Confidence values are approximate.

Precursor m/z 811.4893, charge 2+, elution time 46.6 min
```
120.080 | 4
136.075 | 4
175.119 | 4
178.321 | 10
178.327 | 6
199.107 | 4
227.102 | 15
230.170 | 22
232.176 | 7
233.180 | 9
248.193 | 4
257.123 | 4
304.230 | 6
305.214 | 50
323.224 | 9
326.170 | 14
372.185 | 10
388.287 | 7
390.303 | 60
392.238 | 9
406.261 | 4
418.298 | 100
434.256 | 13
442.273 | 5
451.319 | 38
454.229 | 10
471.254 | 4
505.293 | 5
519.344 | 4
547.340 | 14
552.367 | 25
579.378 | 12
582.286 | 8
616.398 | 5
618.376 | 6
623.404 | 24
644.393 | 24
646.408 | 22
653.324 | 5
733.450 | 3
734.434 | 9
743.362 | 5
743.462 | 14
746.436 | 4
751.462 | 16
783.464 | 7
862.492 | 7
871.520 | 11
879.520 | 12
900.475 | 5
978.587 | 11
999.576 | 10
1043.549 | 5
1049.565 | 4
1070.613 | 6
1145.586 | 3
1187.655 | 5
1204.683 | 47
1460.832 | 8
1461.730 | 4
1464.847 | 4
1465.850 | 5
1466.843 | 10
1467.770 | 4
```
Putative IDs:
  [+304.2071]-LPEVQQATK[+304.2071] (firm)
Modified residues: a TMTpro tag on the N-terminus and a TMTpro tag on K9 | Precursor error: -3.4 ppm | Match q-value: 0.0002 | Source protein: Treacle protein (TCOF1, Q13428) | Location: 1130-1138 | Protein's organism: Homo sapiens | Measured neutral mass: 1620.964 Da | Order not fixed by the main ion series: P2-E3
Assignments: 451.32 y1, 552.37 y2, 623.40 y3, 751.46 y4, 879.52 y5, 978.59 y6, 1204.68 y8, 418.30 b1, 644.39 b3, 743.46 b4, 871.52 b5, 999.58 b6, 1070.61 b7, 733.45 y4-H2O, 734.43 y4-NH3, 862.49 y5-NH3, 1187.66 y8-NH3, 390.30 a1, 616.40 a3, 199.11 int. PE-CO, 227.10 int. PE, 257.12 int. QQ, 326.17 int. PEV, 454.23 int. PEVQ, 582.29 int. PEVQQ, 653.32 int. PEVQQA, 305.21 intact tag

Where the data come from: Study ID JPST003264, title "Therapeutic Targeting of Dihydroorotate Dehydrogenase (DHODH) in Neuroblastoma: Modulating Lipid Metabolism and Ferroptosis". The analysed material came from Homo sapiens. Conditions of this sample: strain: SK-N-BE(2)C; material: cells; medium: DMEM with 10% fetal bovine serum; mixed conditions: Regorafenib vs DMSO vehicle, DHODH shRNA knockdown vs LacZ control; fraction: fraction 7. Proteins were digested with trypsin. Instrument = Orbitrap Fusion Lumos; fragmentation = HCD.